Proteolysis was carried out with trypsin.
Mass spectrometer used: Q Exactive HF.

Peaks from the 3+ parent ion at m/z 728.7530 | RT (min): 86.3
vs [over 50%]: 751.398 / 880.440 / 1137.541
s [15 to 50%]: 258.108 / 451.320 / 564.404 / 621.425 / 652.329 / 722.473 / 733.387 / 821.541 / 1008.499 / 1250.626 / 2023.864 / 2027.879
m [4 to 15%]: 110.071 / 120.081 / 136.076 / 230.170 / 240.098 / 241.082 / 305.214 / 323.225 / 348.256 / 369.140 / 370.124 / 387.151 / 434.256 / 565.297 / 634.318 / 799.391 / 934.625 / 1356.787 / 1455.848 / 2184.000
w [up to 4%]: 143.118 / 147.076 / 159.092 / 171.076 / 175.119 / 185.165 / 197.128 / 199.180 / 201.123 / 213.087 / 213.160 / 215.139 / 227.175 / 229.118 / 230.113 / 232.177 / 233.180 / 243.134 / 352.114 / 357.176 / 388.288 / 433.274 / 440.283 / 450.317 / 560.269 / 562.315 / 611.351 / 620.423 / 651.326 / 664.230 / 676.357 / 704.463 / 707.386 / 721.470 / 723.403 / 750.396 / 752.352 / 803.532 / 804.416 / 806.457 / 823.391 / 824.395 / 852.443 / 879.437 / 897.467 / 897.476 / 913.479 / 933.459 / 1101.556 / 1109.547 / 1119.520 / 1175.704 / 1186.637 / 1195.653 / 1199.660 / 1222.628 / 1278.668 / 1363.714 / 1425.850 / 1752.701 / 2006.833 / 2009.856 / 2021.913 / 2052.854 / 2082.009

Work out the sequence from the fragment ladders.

For the precursor at m/z 728.7530 in charge state 3+, the neutral mass is 2183.237 Da.

From the C-terminus, the y series, with water plus one proton (19.018) as its origin:
y1 451.320: +432.302 = K(+304.21)
y2 564.404: +113.084 = L/I
y3 621.425: +57.021 = G
y4 722.473: +101.048 = T
y5 821.541: +99.068 = V
y6 934.625: +113.084 = L/I
Intact peptide (MH+) less the final y ion: 1249.62 = an unread stretch

b series, read from the N-terminus, beginning at a proton (1.007):
b1 434.256: +433.249 = E with the terminal +304.21
b2 565.297: +131.041 = M
b3 652.329: +87.032 = S
b4 751.398: +99.069 = V
b5 880.440: +129.042 = E
b6 1008.499: +128.059 = Q
b7 1137.541: +129.042 = E
b8 1250.626: +113.085 = L/I
b9 1363.714: +113.088 = L/I

The match is the peptide [TMTpro]-EMSVEQEILVTGIK[TMTpro]. Its calculated mass is 2183.237 Da. Telling L from I takes more than these masses.

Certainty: 99%
Labelled peaks:
185.17 → int(LV-CO)
199.18 → int(IL-CO)
201.12 → int(VT)
213.16 → int(LV)
215.14 → int(EI-CO)
227.18 → int(IL)
229.12 → int(VE)
230.11 → int(EQ-CO)
240.10 → int(EQ-H2O)
243.13 → int(EI)
258.11 → int(EQ)
305.21 → tag ion
357.18 → int(VEQ)
369.14 → int(EQE-H2O)
387.15 → int(EQE)
434.26 → b1
451.32 → y1
564.40 → y2
565.30 → b2
621.43 → y3
634.32 → b3-H2O
652.33 → b3
704.46 → y4-H2O
722.47 → y4
723.40 → a4
733.39 → b4-H2O
751.40 → b4
803.53 → y5-H2O
821.54 → y5
852.44 → a5
880.44 → b5
934.63 → y6
1008.50 → b6
1109.55 → a7
1137.54 → b7
1222.63 → a8
1250.63 → b8
1363.71 → b9